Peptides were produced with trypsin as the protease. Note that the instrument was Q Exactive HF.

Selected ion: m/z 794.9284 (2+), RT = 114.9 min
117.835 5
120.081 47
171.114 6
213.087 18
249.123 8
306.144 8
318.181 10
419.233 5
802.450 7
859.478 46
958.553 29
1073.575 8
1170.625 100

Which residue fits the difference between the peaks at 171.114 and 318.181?
The residue mass of phenylalanine (F) is 147.068, which matches the gap of 147.067.

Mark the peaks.
802.45	y(7)
859.48	y(8) +G
958.55	y(9) +V
1073.58	y(10) +D
1170.63	y(11) +P
171.11	b(2) +IG
318.18	b(3) +F
419.23	b(4) +T
213.09	int. PD
249.12	int. FT
306.14	int. GFT
120.08	F immonium

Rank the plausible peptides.
* IGFTPDVGGTWLLGR, highly likely
* IGFTPDVGGSWLLAR, less likely
Another sequence also explains some of the peaks.

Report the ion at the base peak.
Assignment for m/z 1170.625: y(11), i.e. the last 11 residues (PDVGGTWLLGR), charge 1+.